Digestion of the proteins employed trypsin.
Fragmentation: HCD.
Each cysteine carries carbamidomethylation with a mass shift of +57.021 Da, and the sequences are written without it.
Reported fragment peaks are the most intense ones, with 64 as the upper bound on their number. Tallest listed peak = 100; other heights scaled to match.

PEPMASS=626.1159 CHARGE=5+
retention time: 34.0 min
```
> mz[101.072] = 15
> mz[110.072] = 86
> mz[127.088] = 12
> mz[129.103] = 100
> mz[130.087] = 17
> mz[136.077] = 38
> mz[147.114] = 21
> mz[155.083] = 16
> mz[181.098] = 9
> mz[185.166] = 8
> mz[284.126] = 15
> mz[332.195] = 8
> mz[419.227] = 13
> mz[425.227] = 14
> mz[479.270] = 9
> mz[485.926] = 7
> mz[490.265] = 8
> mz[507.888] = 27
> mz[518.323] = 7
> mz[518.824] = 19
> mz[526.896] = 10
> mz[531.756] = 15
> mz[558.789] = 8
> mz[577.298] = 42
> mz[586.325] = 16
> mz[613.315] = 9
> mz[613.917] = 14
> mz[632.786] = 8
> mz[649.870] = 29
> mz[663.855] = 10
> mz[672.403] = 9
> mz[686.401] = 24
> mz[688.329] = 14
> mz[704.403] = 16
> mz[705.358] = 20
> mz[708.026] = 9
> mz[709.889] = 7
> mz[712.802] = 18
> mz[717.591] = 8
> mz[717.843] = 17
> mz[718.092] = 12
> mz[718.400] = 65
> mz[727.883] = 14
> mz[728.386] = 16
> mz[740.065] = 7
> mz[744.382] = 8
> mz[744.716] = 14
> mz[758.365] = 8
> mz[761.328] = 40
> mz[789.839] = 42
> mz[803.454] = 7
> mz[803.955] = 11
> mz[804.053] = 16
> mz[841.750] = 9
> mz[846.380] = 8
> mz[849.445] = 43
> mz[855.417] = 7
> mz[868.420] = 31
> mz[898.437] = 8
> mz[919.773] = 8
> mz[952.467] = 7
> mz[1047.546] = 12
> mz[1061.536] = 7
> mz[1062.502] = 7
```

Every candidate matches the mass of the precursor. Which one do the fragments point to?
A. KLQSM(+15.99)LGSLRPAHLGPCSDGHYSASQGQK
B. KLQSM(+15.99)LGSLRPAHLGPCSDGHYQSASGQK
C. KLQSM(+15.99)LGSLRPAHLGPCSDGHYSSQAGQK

Answer B: KLQSM(+15.99)LGSLRPAHLGPCSDGHYQSASGQK. Count the b and y ions that match: 22 for A, 25 for B and 22 for C.

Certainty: 99%
Fragment ions:
ion	m/z
y1-H2O	129.10
H immonium	110.07
b13++	718.40
y15++	789.84
y6	577.30
y14++	761.33
Y immonium	136.08
y8	868.42
b12++	649.87
y14+++	507.89
y1	147.11
y7	705.36
y13++	712.80
y1-NH3	130.09
y23+++	804.05
GP internal	155.08
y10++	531.76
Q immonium	101.07
y7-NH3	688.33
y4	419.23
GP-CO internal	127.09
b15++ M+1	803.96
y15+++	526.90
b20+++	708.03
y24+++	841.75
b13+++	479.27
precursor-CH4SO^5	613.32
y16++	846.38
y5	490.27
y12++	632.79
y26+++	919.77
y3	332.20
b15++	803.45
b20++	1061.54
y10	1062.50
b13-NH3++	709.89